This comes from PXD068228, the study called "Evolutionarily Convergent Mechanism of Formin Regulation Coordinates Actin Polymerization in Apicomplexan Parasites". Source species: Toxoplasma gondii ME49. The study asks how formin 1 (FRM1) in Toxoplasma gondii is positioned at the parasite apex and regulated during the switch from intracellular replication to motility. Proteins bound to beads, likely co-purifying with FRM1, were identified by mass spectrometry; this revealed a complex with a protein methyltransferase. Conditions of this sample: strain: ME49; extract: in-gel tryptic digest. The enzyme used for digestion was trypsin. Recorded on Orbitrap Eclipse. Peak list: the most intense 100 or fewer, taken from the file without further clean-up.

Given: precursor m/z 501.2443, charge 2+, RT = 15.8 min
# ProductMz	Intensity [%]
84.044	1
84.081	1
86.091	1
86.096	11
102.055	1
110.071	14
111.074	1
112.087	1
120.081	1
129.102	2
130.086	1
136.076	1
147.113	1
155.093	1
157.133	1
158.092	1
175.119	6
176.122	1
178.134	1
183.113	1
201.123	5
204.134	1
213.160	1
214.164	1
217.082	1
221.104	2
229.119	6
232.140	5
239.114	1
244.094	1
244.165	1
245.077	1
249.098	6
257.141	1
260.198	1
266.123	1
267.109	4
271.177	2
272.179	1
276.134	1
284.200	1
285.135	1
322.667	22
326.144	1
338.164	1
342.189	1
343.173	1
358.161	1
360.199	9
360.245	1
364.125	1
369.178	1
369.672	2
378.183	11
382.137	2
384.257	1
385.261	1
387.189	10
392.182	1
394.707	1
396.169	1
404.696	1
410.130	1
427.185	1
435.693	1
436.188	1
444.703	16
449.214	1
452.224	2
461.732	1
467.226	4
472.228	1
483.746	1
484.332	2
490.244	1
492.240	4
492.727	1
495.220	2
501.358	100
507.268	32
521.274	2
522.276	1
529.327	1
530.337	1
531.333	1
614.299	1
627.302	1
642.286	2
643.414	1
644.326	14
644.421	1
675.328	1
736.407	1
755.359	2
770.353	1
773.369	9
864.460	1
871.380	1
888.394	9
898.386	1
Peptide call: LDEHFQGR (confidence 0.99)
Elemental formula: C43H64N14O14
Monoisotopic mass: 1000.4726 Da
Bond coverage: 7 of 7
From protein: U1 snRNP-associated protein Usp106, putative (TGME49_262960, A0A125YN00)
Protein's organism: Toxoplasma gondii
Peak assignments: imm. E-H2O at 84.044 | imm. L/I at 86.096 | imm. E at 102.055 | imm. H at 110.071 | imm. H iso1 at 111.074 | imm. R-NH3 at 112.087 | imm. F at 120.081 | y1-NH3 at 158.092 | y1 at 175.119 | y1 iso1 at 176.122 | a2 at 201.123 | int(DE-CO) at 217.082 | b2 at 229.119 | y2 at 232.140 | int(EH-CO) at 239.114 | int(DE) at 245.077 | int(EH-H2O) at 249.098 | int(HF-CO) at 257.141 | int(EH) at 267.109 | int(FQ) at 276.134 | int(HF) at 285.135 | y5^2+ at 322.667 | y3-H2O at 342.189 | y3-NH3 at 343.173 | b3 at 358.161 | y3 at 360.199 | int(DEH-H2O) at 364.125 | y6-H2O^2+ at 378.183 | int(DEH) at 382.137 | y6^2+ at 387.189 | y7-H2O^2+ at 435.693 | y7-NH3^2+ at 436.188 | y7^2+ at 444.703 | a4 at 467.226 | y4-NH3 at 490.244 | precursor-H2O^2+ at 492.240 | precursor-NH3^2+ at 492.727 | b4 at 495.220 | y4 at 507.268 | y5-NH3 at 627.302 | b5 at 642.286 | y5 at 644.326 | y6-H2O at 755.359 | b6 at 770.353 | y6 at 773.369 | y7 at 888.394